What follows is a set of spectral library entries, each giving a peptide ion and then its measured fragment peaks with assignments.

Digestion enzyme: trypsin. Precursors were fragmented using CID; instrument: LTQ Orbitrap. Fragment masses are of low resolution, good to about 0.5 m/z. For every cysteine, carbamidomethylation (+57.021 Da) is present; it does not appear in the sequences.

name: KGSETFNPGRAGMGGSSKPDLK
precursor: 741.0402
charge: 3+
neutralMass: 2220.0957
mzs: [981.92,729.40,698.94,1038.44,1047.47,972.95,875.55,730.11,686.94,655.02,723.73,693.05,876.30,692.39,786.68,1039.14,932.30,648.98,720.76,724.54,866.30,973.80,1029.30,683.28,917.64,802.60,964.33,472.58,667.48,731.57,918.29,768.21,867.03,777.12,680.68,857.95,698.29,902.01,974.69,668.25,260.36,681.44,990.21,846.44,934.30,999.62,538.08,812.07,665.82,639.46,1622.81,630.62,966.91,764.46,1019.22,1010.19,879.12,643.41,707.33,909.20,656.83,671.29,927.14,986.34]
intensities: [100,36,32,26,22,16,15,13,11,9,9,8,8,8,7,7,7,7,6,6,6,6,6,6,5,5,5,4,4,4,4,4,4,4,4,4,4,4,3,3,3,3,3,3,3,3,3,3,3,3,3,3,3,3,3,2,2,2,2,2,2,2,2,2]
annotation: ["b20(2+)","y15(2+)",null,null,"y21(2+)","b20-NH3(2+) or b20-H2O(2+)","b18(2+)",null,"b14-H2O(2+)","b20(3+)",null,null,null,null,"y16(2+)",null,null,null,null,null,null,null,null,null,null,null,null,null,"b13(2+)",null,"b9",null,null,null,null,null,null,null,null,null,"y2",null,null,null,null,null,null,null,null,null,null,null,null,"b7",null,null,null,null,null,null,null,null,null,null]
P(correct): 99%

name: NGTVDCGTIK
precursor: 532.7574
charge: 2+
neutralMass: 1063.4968
mzs: [523.87,515.20,792.41,693.45,506.38,438.48,578.45,515.97,501.04,255.11,893.39,520.46,354.11,396.96,273.24,793.43,487.19,643.88,459.11,715.60,465.54,502.29,514.30,256.12,694.52,875.57,447.31,475.80,644.55,883.55,489.28,418.16,172.08,900.44,579.59,499.28]
intensities: [100,23,23,16,9,6,6,5,4,4,4,4,4,3,3,3,2,2,2,2,2,2,2,2,2,1,1,1,1,1,1,1,1,1,1,1]
annotation: ["prec-H2O(2+)",null,"y7","y6",null,"y8-H2O(2+)","y5",null,null,"b3-H2O","y8",null,"b4-H2O","y7(2+)","b3","y7 M+1","b5",null,null,null,null,null,null,null,"y6 M+1",null,null,null,null,null,null,null,null,null,"y5 M+1",null]
P(correct): 99%

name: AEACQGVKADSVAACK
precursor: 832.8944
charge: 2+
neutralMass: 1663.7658
mzs: [733.08,635.39,949.57,1105.57,821.47,449.29,1030.49,643.36,734.04,1216.86,815.53,697.41,950.66,378.18,1358.64,788.17,1031.61,698.25,307.36,548.26,1106.51,750.61,636.51,1217.67,1287.64,1048.68,751.60,289.20,816.50,1359.61,687.82,822.59,644.55,915.48,716.36,509.22,717.43,753.73,617.37,1216.15,1070.30,1107.69,778.58,1518.94,1199.97,787.27,572.49,290.33,715.70,931.66,951.65,803.48,573.51,444.58,627.47,622.31,496.94,662.03,898.74,1012.64,450.42,1087.60,752.76,594.09]
intensities: [100,39,31,26,25,19,18,15,15,14,13,12,12,11,11,11,9,9,8,8,8,8,7,7,7,6,6,6,6,6,6,6,5,5,5,5,5,4,4,4,4,4,4,4,4,4,4,4,4,4,4,4,4,4,4,4,4,3,3,3,3,3,3,3]
annotation: ["y14(2+)","y6","y9","y11","y8","y4","b10",null,null,"b12 or y12-NH3",null,"y13(2+)","y9 M+1","y3","b14",null,"b10 M+1",null,"y2","y5","y11 M+1","y7","y6 M+1",null,"b13","y10",null,"y2-H2O",null,"b14 M+1",null,"y8 M+1",null,"b9","b7",null,null,null,null,null,null,null,null,null,null,null,null,null,null,"y9-H2O",null,"y8-H2O",null,null,null,null,null,null,null,"b10-H2O","y4 M+1","y11-H2O",null,null]
P(correct): 99%

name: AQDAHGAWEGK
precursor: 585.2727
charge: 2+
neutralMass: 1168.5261
mzs: [966.45,576.28,647.38,970.49,784.42,567.71,855.45,485.84,315.23,576.99,523.36,476.64,967.50,541.15,837.34,204.12,971.48,512.06,568.50,648.48,651.33,519.44,785.52,856.51,1023.47,392.77,814.54,428.53,200.13,554.62,815.51,838.52,486.51,948.48,549.89,495.34,952.56,652.44,298.28,766.39,524.46,555.35,767.39,333.33,410.85,332.24,521.09,949.49,369.29,386.10,186.25,1042.53,477.45,1024.50,1041.49,183.17,280.22,809.49,633.28,520.30,545.41,358.08,468.43,820.46]
intensities: [100,99,89,67,65,60,40,39,38,35,35,33,32,28,27,26,26,24,23,22,21,21,18,16,16,15,15,13,11,10,10,10,10,9,9,9,9,9,9,8,8,8,7,7,7,7,7,7,7,7,7,6,6,6,6,6,5,5,5,5,5,5,5,5]
annotation: ["b9","prec-H2O(2+)","y6","y9","y7",null,"y8","y9(2+)","b3",null,"b5",null,"b9 M+1",null,"b8","y2","y9 M+1",null,null,"y6 M+1","b7","y4","y7 M+1","y8 M+1","b10","y7(2+)",null,"y8(2+)","b2",null,null,"b8 M+1",null,"b9-H2O","y10(2+)",null,"y9-H2O","b7 M+1","b3-NH3","y7-H2O","b5 M+1",null,null,"y3",null,null,null,null,"b4-NH3","b4","y2-H2O",null,null,"b10 M+1",null,"b2-NH3",null,"a8","b7-H2O","y4 M+1",null,null,null,"b8-NH3"]
P(correct): 99%